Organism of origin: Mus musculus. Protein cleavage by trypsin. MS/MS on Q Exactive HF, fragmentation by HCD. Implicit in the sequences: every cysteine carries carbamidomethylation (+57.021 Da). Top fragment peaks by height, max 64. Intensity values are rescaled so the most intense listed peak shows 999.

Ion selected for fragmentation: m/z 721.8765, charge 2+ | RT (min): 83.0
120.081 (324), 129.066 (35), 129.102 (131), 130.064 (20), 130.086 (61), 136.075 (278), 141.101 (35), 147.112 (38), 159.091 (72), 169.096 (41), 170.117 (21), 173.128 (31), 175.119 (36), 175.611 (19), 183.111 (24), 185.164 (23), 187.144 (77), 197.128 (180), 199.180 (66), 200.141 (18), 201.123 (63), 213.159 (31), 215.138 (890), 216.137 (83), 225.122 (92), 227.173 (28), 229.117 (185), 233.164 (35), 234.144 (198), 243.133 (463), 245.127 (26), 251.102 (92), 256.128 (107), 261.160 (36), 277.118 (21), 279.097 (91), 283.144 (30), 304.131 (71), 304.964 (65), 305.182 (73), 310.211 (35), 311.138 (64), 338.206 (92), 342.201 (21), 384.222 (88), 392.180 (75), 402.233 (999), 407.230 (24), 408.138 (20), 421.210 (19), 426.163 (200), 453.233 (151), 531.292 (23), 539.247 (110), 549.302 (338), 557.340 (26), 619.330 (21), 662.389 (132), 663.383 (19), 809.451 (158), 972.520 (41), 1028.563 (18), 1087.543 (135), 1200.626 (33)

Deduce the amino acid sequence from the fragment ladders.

A neutral mass of 1441.738 Da follows from the precursor at m/z 721.8765 with charge 2+.

For the y series, read from the C-terminus and start from water plus a proton (19.018):
y1 147.112: +128.094 = K
y2 234.144: +87.032 = S
y3 305.182: +71.038 = A
y4 402.233: +97.051 = P
y5 549.302: +147.069 = F
y6 662.389: +113.087 = L/I
y7 809.451: +147.062 = F
y8 972.520: +163.069 = Y
y9 1087.543: +115.023 = D
y10 1200.626: +113.083 = L/I
Remaining mass between the last y ion and MH+: 242.12 = a gap that fits E + L/I, or K + N, or N + Q (order open)

That gives {242.12}LDYFLFPASK; these steps do not settle the rest. Read L as L or I.

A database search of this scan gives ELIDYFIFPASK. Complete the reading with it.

EL accounts for the 242.12 gap (calc. 242.127).
Its calculated mass is 1441.749 Da, and the precursor gives 1441.738.

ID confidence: 99%
Matched peaks:
402.233,y4
215.138,a2
243.133,b2
549.302,y5
120.081,Imm-F
136.075,Imm-Y
426.163,int(DYF)
234.144,y2
229.117,int(ID)
809.451,y7
453.233,b4-H2O
1087.543,y9
662.389,y6
129.102,y1-H2O
539.247,int(IDYF)
256.128,int(PAS)
251.102,int(DY-CO)
225.122,b2-H2O
338.206,b3-H2O
279.097,int(DY)
384.222,y4-H2O
216.137,y2-H2O
392.180,int(IDY)
305.182,y3
199.180,int(LI-CO)
311.138,int(YF)
201.123,int(ID-CO)
130.086,y1-NH3
972.520,y8
169.096,int(PA)
147.112,y1
261.160,int(FI)
233.164,int(FI-CO)
141.101,int(PA-CO)
1200.626,y10
283.144,int(YF-CO)
227.173,int(LI)
245.127,int(FP)
531.292,y5-H2O
342.201,int(LID)